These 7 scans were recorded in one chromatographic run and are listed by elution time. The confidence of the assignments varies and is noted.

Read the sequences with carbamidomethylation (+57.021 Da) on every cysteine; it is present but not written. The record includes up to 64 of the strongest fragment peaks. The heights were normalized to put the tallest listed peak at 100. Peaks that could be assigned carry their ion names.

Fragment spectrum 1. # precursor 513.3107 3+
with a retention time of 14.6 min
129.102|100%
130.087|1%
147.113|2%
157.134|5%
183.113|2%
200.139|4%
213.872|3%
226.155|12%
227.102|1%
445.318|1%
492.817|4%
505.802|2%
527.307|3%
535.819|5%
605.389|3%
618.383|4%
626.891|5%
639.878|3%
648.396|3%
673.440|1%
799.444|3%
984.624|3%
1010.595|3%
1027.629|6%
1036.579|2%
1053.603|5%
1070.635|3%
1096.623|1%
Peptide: no confident match

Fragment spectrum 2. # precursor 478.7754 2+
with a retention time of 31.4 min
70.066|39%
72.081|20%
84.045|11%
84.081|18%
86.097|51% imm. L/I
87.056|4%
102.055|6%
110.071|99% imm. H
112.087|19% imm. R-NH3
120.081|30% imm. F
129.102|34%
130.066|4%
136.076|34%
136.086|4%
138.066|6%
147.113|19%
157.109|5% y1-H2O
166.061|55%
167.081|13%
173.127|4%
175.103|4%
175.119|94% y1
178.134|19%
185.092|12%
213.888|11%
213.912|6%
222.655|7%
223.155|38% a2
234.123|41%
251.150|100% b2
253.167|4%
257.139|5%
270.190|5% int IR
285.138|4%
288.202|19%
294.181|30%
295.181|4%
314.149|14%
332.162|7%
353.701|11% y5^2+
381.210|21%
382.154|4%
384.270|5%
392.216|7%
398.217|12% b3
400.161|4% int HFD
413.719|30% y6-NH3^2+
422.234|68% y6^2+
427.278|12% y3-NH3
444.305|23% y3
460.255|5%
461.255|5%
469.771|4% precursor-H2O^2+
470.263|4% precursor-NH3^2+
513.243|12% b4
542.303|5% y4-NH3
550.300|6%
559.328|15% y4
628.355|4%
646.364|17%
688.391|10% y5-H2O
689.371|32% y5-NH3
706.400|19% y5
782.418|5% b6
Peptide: LHFDIRR
Probability: 70%
Lower-ranked matches: anything else (prob. 30%)

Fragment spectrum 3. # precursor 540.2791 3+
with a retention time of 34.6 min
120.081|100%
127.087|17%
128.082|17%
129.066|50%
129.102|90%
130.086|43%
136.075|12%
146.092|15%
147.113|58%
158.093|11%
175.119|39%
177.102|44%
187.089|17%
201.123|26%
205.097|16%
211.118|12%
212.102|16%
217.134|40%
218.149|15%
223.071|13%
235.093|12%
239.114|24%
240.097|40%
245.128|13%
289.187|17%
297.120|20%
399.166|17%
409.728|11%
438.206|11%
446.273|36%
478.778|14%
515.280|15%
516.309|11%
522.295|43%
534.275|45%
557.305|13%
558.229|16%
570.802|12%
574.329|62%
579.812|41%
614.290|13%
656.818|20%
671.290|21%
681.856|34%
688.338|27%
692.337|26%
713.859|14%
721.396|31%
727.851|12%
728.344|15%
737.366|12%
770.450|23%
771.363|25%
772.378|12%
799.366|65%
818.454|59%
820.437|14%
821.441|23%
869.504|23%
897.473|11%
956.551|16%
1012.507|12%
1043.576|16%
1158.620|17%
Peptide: no peptide assigned

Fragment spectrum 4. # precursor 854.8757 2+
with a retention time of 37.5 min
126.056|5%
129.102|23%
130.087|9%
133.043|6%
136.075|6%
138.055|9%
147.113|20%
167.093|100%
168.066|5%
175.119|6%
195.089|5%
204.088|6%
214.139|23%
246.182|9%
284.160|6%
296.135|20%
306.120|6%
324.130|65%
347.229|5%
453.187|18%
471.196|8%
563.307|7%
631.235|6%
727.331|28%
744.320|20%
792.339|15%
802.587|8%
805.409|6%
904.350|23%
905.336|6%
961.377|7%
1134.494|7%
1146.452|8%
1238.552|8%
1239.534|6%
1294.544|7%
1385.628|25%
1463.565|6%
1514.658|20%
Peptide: unassigned

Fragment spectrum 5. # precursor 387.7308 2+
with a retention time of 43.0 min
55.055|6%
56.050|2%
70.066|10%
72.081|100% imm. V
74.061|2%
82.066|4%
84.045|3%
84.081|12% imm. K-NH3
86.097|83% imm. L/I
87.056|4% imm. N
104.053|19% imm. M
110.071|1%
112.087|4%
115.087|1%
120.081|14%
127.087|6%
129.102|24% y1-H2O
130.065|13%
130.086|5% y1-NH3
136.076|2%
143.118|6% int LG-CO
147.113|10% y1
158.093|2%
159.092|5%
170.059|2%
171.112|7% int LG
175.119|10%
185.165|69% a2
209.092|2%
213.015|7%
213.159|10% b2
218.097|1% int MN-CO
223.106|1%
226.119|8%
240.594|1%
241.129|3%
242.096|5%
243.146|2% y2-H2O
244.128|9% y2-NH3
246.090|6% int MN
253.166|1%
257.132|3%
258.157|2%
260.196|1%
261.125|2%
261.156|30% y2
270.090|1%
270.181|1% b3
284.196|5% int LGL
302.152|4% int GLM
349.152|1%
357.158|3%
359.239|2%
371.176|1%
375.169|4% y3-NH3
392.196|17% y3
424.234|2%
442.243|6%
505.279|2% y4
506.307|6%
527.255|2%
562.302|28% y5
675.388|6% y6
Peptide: VLGLMNK
Probability: 95%
Matched intensity: 76%; Order not shown by the fragments: none

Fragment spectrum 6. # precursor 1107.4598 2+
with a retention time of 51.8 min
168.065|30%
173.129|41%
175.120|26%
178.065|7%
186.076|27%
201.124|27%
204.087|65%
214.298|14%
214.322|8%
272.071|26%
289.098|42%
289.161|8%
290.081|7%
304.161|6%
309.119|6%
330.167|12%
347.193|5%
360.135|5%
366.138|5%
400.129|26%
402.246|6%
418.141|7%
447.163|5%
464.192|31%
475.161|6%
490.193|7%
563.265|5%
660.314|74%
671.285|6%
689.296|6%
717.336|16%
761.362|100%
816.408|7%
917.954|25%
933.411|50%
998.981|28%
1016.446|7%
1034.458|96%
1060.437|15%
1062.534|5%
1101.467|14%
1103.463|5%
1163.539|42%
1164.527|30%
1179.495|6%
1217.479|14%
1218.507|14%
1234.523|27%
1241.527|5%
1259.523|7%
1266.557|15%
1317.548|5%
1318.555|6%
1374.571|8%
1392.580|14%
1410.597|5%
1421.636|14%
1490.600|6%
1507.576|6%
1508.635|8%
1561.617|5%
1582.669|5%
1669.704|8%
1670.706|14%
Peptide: unidentified
A peptide near this m/z would explain some peaks: VCTLASGCVSTCQECVIGGR, charge 2, m/z 1107.49; its peaks: y1 (175.12); y3 (289.16); y4 (402.25); y11 (1266.56); y14 (1582.67); y15 (1669.70)

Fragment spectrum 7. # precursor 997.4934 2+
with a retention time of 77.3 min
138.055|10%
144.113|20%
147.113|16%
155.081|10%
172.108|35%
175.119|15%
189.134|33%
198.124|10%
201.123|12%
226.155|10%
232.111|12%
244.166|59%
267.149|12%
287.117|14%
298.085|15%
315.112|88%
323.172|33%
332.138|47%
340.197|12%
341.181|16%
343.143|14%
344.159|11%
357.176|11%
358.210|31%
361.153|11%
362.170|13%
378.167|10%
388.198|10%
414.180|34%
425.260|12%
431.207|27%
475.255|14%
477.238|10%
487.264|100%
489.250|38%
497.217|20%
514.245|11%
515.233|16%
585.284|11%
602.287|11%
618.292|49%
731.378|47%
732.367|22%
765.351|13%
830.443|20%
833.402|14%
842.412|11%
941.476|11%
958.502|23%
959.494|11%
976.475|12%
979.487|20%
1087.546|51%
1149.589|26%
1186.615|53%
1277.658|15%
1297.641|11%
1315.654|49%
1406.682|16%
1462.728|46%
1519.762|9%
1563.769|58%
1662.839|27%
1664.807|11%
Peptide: no peptide assigned
A peptide near this m/z would explain some peaks: IPTYLEQGLTLYDPSQR, charge 2, m/z 997.52; its peaks: y1 (175.12); b4 (475.26); y4 (487.26); y5 (602.29); y6 (765.35); y8 (979.49); y10 (1149.59); y12 (1406.68)

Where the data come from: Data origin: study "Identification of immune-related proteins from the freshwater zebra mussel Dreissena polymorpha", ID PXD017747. Origin (species): Dreissena polymorpha. Hemolymph centrifuged into hemocytes (Tri-reagent extraction) and plasma (acetone precipitation); short SDS-PAGE migration, single band, trypsin digestion; nanoLC C18 90 min gradient, Q Exactive HF data-dependent Top20, spectral counting. The digestion used trypsin. What were the spectra measured on? Q Exactive HF.